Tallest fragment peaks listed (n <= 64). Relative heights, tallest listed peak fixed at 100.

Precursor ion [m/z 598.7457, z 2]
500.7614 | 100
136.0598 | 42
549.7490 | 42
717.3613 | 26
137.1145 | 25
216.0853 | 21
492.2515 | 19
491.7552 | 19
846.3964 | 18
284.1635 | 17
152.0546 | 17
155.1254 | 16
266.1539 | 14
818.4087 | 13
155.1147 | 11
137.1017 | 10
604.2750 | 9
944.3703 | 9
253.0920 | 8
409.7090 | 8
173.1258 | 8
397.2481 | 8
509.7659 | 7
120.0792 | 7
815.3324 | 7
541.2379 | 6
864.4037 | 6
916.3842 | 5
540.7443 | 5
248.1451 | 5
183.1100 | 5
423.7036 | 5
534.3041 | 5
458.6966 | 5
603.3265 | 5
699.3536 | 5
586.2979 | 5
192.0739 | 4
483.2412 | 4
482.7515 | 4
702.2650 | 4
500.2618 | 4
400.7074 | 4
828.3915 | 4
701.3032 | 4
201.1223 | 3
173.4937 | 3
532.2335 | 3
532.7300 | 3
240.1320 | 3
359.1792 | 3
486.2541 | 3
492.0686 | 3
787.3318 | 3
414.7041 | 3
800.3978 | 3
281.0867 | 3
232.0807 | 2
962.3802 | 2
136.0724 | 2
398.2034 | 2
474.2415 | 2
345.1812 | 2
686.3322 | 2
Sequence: S(+79.97)LTNS(+79.97)HLEK(+8.01)
Conf.: 99%
Modified residues: phosphorylation on S1, phosphorylation on S5 and a heavy SILAC label on K9; Formula: C37[13C]6H75N11[15N]2O22P2; Intensity explained: 37%; From protein: Sodium-coupled neutral amino acid symporter 1 (SLC38A1, Q9H2H9); Precursor neutral mass: 1195.477 Da; Stretches of unproven order: S1-L2
Identified fragments: 549.7490 is prec-H3PO4++, 717.3613 is y6-H3PO4, 137.1145 is y1-H2O, 284.1635 is y2, 155.1254 is y1, 266.1539 is y2-H2O, 818.4087 is y7-H3PO4, 944.3703 is b8-H3PO4, 253.0920 is a2, 409.7090 is y7-H3PO4++, 397.2481 is y3, 815.3324 is y6, 916.3842 is y7, 183.1100 is b2-H3PO4, 534.3041 is y4, 458.6966 is y7++, 603.3265 is y5-H3PO4, 702.2650 is b6-H3PO4, 701.3032 is y5, 359.1792 is y6-H3PO4++, 281.0867 is b2, 398.2034 is b4-H3PO4

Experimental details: The sample analysed here came from Homo sapiens. Instrument for these spectra: Orbitrap Fusion.